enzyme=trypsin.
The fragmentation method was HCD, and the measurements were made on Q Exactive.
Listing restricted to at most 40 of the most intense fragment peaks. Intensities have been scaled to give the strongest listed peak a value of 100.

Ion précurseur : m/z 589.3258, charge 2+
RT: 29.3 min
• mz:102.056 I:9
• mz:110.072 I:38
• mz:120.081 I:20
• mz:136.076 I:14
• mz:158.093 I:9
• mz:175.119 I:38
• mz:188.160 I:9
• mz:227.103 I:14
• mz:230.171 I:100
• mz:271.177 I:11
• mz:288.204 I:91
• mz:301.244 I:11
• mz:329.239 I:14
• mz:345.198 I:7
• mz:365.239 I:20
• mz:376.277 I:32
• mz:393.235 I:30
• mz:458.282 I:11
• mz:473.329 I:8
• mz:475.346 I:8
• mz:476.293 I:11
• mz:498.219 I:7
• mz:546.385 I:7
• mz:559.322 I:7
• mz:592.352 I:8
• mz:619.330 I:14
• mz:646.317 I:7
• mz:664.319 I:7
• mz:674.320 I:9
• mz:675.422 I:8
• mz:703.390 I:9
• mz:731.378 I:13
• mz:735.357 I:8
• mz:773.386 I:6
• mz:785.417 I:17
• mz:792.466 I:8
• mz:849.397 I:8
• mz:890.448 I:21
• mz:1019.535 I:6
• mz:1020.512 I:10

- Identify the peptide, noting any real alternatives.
  [TMT6plex]-YPEVGDLR (98%)

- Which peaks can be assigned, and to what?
    175.119 y1
  288.204 y2
  559.322 y5
  785.417 y7
  393.235 b1
  619.330 b3
  890.448 b6
  158.093 y1-17
  271.177 y2-17
  365.239 a1
  498.219 internal-PEVGD
  102.056 imm E
  136.076 imm Y
  230.171 cleaved tag